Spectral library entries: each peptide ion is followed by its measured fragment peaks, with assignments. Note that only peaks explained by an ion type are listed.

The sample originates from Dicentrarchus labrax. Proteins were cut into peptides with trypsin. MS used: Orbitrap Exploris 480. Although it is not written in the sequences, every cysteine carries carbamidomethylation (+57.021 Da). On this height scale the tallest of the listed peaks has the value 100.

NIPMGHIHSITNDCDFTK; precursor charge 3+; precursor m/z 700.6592
120.081: 8 <imm. F>
129.102: 11 <y1-H2O>
130.086: 5 <y1-NH3>
147.113: 11 <y1>
195.089: 3 <internal GH>
200.140: 100 <a2>
228.135: 12 <b2>
248.161: 7 <y2>
308.172: 3 <internal GHI>
395.230: 6 <y3>
536.265: 13 <internal PMGHI>
624.951: 8 <y16(3+)>
669.294: 3 <y11(2+)>
670.286: 8 <y5>
673.324: 8 <internal PMGHIH>
785.307: 3 <y6>
822.876: 9 <y14(2+)>
888.399: 7 <y15(2+)>
899.355: 5 <y7>
927.917: 6 <y16-H2O(2+)>
928.418: 8 <y16-NH3(2+)>
936.924: 41 <y16(2+)>
1000.405: 13 <y8>
1113.488: 5 <y9>
1200.521: 13 <y10>
1337.581: 17 <y11>
1450.667: 5 <y12>
Posterior probability: 0.99